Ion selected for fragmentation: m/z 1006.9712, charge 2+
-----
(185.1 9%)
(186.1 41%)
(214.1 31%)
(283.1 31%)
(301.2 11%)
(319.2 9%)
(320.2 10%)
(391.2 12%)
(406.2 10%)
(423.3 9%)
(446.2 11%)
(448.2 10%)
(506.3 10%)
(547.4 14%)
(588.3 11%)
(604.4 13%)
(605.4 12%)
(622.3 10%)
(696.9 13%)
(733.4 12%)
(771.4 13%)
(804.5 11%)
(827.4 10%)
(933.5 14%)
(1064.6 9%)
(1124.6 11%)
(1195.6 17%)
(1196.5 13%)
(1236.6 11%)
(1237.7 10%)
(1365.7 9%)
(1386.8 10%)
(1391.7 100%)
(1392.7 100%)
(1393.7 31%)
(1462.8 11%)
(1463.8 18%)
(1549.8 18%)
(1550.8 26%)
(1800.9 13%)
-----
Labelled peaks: y3 +DGK = 319.2; y4 +E = 448.2; y5 +V = 547.4; y7 +SV = 733.4; y8 +A = 804.5; y9 +E = 933.5; y10 +M = 1064.6; y11 +M = 1195.6; y13 +PV = 1391.7; y14 +A = 1462.8; y15 +S = 1549.8; b2 +NV = 214.1; b3 +S = 301.2; b6 +YSA = 622.3; b3-H2O = 283.1; b4-H2O = 446.2; b6-H2O = 604.4; a2 = 186.1; y11 isotope = 1196.5; y13 isotope = 1392.7
Top candidate: NVSYSAPVMMEASVVEDGK (almost certain)
Theoretical neutral mass: 2011.9231 Da
Precursor error: +2.4 ppm
Species: Nitrosopumilus maritimus
Precursor neutral mass: 2011.928 Da
Order taken from the database: N1-V2, P7-V8, S13-V14, D17-K19

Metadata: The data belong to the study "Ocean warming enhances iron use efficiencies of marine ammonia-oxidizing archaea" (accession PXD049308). The specimen is from Nitrosopumilus maritimus SCM1. Sample conditions: strain: SCM1; material: whole cells; medium: trace metal clean medium with 1 mM ammonia. The peptides result from digestion with trypsin. Mass spectrometer used: Orbitrap Fusion. Fragment tolerance: 0.5 m/z.